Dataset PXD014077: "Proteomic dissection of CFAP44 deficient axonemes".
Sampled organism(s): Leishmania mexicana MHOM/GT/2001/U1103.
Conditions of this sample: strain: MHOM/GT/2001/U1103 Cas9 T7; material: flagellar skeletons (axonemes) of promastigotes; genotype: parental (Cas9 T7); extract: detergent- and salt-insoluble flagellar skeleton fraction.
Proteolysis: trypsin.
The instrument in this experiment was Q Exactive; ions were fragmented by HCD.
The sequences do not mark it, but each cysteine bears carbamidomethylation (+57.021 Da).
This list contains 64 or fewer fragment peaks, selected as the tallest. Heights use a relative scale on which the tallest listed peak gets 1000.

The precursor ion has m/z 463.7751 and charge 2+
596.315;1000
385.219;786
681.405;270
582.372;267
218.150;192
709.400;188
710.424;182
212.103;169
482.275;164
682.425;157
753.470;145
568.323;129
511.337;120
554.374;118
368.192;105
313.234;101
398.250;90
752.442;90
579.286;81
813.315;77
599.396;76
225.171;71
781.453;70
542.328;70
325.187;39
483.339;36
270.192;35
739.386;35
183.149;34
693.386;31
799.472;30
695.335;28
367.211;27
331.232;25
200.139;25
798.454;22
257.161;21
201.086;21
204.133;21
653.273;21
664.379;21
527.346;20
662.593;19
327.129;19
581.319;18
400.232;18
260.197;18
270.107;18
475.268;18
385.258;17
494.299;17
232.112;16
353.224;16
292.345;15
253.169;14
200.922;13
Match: RIDPNIAK, probability 99%
Chemical formula: C40H71N13O12 | Monoisotopic mass: 925.5345 Da | Error: +1.2 ppm | Explained intensity: 61% | Cleavages seen: 5 of 7 | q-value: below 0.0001 | Protein match: Dynein heavy chain (LMXM_28_0610, E9AZM2) | Protein positions: 1233-1240 | Taxon: Leishmania mexicana | Residues whose order the peaks leave open: R1-I2, A7-K8
Annotated peaks: 200.139 is y2-H2O+, 212.103 is int. PN, 218.150 is y2+, 253.169 is b2-NH3+, 270.192 is b2+, 325.187 is int. PNI, 327.129 is int. DPN, 331.232 is y3+, 367.211 is b3-H2O+, 368.192 is b3-NH3+, 385.219 is b3+, 482.275 is b4+, 542.328 is y5+, 568.323 is a5+, 579.286 is b5-NH3+, 596.315 is b5+, 681.405 is a6+, 709.400 is b6+